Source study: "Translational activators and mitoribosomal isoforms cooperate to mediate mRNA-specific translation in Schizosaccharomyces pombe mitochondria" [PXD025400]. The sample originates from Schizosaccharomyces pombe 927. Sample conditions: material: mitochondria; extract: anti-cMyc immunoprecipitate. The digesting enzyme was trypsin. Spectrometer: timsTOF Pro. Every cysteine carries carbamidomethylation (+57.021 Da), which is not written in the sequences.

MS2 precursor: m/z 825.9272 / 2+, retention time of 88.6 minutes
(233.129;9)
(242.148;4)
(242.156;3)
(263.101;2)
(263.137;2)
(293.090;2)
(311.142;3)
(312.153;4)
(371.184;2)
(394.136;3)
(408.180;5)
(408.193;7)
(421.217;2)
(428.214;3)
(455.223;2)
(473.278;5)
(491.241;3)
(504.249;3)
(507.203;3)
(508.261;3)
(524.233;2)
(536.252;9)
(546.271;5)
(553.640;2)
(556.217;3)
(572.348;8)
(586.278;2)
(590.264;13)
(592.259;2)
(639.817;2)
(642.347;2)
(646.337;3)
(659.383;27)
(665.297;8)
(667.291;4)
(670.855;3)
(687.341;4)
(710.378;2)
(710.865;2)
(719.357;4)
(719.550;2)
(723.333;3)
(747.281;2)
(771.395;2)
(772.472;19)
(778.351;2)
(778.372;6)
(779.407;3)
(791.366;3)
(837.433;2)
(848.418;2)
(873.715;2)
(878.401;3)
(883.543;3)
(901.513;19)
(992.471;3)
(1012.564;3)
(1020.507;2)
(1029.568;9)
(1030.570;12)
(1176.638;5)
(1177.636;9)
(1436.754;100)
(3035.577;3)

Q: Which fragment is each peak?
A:
| m/z | ion |
|---|---|
| 473.278 | y4 |
| 572.348 | y5 +V |
| 659.383 | y6 +S |
| 772.472 | y7 +L |
| 901.513 | y8 +E |
| 1029.568 | y9 +Q |
| 1176.638 | y10 +F |
| 1436.754 | y12 +PY |
| 312.153 | b3 +DVP |
| 992.471 | b8 |
| 642.347 | y6-17 |
| 710.378 | y12-17^2 |
| 408.193 | int PYF |
| 536.252 | int PYFQ |
| 665.297 | int PYFQE |
| 778.372 | int PYFQEL |

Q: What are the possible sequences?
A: DVPYFQELSVNAIR
Assignment confidence: very high, 99%

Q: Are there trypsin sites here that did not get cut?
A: None were missed.

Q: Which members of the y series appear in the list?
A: y4, y5, y6, y7, y8, y9, y10 and y12.